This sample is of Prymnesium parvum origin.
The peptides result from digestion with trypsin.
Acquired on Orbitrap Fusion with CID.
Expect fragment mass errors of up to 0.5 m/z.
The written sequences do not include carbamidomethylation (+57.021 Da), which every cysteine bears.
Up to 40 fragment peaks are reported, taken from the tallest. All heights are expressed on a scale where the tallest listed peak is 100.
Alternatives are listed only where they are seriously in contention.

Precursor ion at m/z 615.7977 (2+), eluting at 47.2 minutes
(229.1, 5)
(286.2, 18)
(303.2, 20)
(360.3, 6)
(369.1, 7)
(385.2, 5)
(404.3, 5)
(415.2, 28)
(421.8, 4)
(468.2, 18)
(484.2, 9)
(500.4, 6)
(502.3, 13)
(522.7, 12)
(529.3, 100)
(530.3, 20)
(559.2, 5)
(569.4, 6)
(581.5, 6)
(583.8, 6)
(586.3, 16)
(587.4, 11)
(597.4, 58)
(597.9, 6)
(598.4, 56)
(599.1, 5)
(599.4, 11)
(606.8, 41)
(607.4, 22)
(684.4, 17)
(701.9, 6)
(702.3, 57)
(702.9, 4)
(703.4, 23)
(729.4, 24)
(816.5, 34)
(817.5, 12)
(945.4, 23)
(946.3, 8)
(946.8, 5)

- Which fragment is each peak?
  286.2 b3, 303.2 y2, 415.2 b4, 484.2 b5-H2O, 502.3 b5, 522.7 y9++, 529.3 y4, 530.3 y4 isotope, 597.4 b6-H2O, 606.8 prec-H2O++, 684.4 b7-H2O, 702.3 b7, 729.4 y6, 816.5 y7, 817.5 y7 isotope, 945.4 y8, 946.3 y8 isotope

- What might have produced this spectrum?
  DAVESLSPEQR, 0.99